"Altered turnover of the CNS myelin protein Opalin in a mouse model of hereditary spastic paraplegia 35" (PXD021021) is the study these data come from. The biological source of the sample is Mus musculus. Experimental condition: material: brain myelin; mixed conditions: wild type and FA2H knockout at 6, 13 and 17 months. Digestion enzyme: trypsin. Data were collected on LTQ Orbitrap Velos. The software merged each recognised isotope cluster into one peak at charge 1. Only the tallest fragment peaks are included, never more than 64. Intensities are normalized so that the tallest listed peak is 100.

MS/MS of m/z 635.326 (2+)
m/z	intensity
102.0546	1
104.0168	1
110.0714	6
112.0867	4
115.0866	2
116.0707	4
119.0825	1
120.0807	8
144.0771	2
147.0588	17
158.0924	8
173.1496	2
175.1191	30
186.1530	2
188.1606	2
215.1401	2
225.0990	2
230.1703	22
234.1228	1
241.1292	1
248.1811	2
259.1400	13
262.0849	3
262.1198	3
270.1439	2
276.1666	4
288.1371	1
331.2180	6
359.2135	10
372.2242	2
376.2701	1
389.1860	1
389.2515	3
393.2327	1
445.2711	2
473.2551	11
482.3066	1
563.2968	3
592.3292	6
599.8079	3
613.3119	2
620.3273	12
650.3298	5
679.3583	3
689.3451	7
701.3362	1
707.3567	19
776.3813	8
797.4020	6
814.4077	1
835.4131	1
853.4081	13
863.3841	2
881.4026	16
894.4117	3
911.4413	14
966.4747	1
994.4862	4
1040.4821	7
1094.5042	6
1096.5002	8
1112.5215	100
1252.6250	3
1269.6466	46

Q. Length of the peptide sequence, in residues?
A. It has 8 residues.

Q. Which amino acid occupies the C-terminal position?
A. Arginine, R.

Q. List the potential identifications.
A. (+229.16)-ENFSC(+71.04)LTR
Confidence: secure
Runners-up: n/a

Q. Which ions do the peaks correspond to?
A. precursor = 1269.6466, y1 = 175.1191, cleaved tag = 230.1703, b4 = 707.3567, b5 = 881.4026, y7 = 911.4413, a5 = 853.4081, y2-NH3 = 259.1400, b3 = 620.3273, b2 = 473.2551, b1 = 359.2135, Imm-F = 120.0807, y1-NH3 = 158.0924, b4-H2O = 689.3451, a1 = 331.2180, a3 = 592.3292, y6 = 797.4020, y5 = 650.3298, Imm-R-NH3 = 112.0867, b6 = 994.4862, y2 = 276.1666, a4 = 679.3583, y3 = 389.2515, y4 = 563.2968, y7-NH3 = 894.4117, y3-NH3 = 372.2242, int. C(+71.04)LT = 389.1860, Imm-E = 102.0546

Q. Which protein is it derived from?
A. Malate dehydrogenase, cytoplasmic (Mdh1, P14152), residues 150 to 157.